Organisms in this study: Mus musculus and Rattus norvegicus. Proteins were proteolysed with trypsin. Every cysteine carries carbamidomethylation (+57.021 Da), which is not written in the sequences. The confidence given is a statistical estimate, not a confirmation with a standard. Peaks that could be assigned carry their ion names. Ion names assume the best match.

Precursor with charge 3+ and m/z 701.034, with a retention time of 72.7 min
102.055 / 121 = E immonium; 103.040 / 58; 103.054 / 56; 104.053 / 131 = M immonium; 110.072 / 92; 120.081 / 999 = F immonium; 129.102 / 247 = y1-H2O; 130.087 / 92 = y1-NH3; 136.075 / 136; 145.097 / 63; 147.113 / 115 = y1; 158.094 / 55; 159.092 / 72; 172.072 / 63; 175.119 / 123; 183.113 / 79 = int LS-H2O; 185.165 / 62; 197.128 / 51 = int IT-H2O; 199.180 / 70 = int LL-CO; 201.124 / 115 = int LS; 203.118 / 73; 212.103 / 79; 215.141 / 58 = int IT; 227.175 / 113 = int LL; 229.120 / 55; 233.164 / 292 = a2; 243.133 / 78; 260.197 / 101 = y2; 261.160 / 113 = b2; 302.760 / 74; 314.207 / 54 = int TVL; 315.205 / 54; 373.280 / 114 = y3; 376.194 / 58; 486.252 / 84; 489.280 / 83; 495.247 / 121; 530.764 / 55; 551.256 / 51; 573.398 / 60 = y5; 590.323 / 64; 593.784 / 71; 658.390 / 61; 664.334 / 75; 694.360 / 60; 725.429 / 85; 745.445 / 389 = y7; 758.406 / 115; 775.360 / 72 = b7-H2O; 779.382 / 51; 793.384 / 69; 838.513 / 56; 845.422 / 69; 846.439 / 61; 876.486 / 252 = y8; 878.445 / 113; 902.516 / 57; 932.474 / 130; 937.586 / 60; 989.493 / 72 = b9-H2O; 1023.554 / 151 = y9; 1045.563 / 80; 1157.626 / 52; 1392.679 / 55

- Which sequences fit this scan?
  FLSQTESITAFMGDTVLLK (99%)

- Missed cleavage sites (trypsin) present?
  Zero.

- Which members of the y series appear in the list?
  y1, y2, y3, y5, y7, y8 and y9.